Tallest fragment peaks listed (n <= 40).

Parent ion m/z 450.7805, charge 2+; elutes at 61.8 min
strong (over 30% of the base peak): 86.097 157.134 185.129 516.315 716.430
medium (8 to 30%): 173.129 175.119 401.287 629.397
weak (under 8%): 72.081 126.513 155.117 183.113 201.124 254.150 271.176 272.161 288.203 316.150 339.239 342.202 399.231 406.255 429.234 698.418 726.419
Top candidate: ALSLDLLR
ID confidence: 0.99
Modifications: none
Molecular formula: C40H73N11O12
Intensity explained: 97%
Backbone bonds with an ion: 6 of 7
Organism: Sordaria macrospora
Residues the ladder does not order: A1-L2
Ion assignments:
m/z 175.119: y_1
m/z 288.203: y_2
m/z 401.287: y_3
m/z 516.315: y_4
m/z 629.397: y_5
m/z 716.430: y_6
m/z 185.129: b_2
m/z 272.161: b_3
m/z 271.176: y_2-NH3
m/z 698.418: y_6-H2O
m/z 406.255: y_7-H2O^2
m/z 254.150: b_3-H2O
m/z 157.134: a_2
m/z 173.129: int. LS-CO
m/z 183.113: int. LS-H2O
m/z 201.124: int. LS
m/z 316.150: int. SLD
m/z 342.202: int. LDL
m/z 429.234: int. LSLD
m/z 86.097: imm L/I

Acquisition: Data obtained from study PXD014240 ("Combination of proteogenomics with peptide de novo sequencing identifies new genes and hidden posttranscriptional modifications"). organism=Sordaria macrospora. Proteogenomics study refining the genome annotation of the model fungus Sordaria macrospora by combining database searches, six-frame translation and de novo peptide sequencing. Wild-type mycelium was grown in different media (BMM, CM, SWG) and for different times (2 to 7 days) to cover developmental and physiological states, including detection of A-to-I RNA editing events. Conditions of this sample: strain: R19027 (wild type); genotype: wild type; genome: PRJNA391581; material: mycelium; time: 7 days; medium: BMM liquid medium; method: trypsin digestion, pH 8. Digestion was done with trypsin.